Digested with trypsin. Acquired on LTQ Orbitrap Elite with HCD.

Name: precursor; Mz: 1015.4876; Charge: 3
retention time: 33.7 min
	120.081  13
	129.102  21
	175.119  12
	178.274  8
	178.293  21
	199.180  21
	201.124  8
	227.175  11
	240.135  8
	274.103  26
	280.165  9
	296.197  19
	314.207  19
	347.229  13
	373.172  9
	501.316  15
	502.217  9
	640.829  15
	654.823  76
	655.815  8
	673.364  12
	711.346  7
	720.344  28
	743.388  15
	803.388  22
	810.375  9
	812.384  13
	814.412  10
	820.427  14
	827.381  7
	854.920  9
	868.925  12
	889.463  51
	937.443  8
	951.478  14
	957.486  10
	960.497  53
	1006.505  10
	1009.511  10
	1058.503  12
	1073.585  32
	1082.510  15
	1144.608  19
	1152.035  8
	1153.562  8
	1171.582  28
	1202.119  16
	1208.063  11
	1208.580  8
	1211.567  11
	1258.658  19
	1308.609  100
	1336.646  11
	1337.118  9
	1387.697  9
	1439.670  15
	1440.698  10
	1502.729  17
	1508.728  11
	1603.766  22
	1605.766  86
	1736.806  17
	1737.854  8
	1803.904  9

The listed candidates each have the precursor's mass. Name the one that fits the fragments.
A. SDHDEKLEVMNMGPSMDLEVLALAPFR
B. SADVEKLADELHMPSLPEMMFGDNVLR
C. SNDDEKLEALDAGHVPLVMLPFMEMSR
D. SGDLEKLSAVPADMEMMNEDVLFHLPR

It's B: SADVEKLADELHMPSLPEMMFGDNVLR.

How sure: 99%
Fragment ions: 175.119 = y1; 501.316 = y4; 673.364 = y6; 820.427 = y7; 951.478 = y8; 1082.510 = y9; 1211.567 = y10; 1308.609 = y11; 711.346 = y12 2+; 1508.728 = y13; 1605.766 = y14; 803.388 = y14 2+; 1736.806 = y15; 937.443 = y16 2+; 1208.063 = y21 2+; 1336.646 = y23 2+; 274.103 = b3; 373.172 = b4; 502.217 = b5; 743.388 = b7; 1058.503 = b10; 1171.582 = b11; 654.823 = b12 2+; 1439.670 = b13; 720.344 = b13 2+; 812.384 = b15 2+; 868.925 = b16 2+; 1153.562 = b11-H2O; 201.124 = int SL; 120.081 = imm(F)
Probable co-eluting peptide: LISLTDENALAGNEELTVK, charge 2, m/z 1015.54; its peaks: 227.175 = b2; 314.207 = b3; 347.229 = y3; 889.463 = y8; 957.486 = b9; 960.497 = y9; 1073.585 = y10; 1258.658 = y12; 1387.697 = y13; 1502.729 = y14; 1803.904 = y17